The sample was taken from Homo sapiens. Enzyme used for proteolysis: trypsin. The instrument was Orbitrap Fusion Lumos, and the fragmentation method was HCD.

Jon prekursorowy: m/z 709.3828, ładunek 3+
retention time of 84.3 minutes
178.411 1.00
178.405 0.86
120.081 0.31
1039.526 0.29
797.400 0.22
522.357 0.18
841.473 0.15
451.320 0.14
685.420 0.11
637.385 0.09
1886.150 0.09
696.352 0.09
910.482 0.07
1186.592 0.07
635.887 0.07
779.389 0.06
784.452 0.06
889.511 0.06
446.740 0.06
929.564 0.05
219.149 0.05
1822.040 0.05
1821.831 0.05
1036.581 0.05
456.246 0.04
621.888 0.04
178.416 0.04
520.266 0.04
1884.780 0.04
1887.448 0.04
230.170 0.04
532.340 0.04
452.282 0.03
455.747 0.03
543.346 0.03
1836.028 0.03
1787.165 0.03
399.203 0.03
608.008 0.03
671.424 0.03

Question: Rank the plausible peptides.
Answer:
  [TMTpro]-FEDTLEFVGFDAK[TMTpro] (prob. 99%)

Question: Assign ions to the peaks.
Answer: 120.081 [Imm-F], 451.320 [y1+], 452.282 [b1+], 522.357 [y2+], 637.385 [y3+], 696.352 [b3+], 779.389 [b4-H2O+], 784.452 [y4+], 797.400 [b4+], 841.473 [y5+], 910.482 [b5+], 1039.526 [b6+], 1186.592 [b7+]

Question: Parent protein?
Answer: Cullin-4B (CUL4B, Q13620), residues 121 to 133.

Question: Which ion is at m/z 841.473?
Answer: The peak at m/z 841.473 is the ion y5+, which here means the last 5 residues (GFDAK), charge 1+.

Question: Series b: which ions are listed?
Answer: b1, b3, b4, b5, b6 and b7.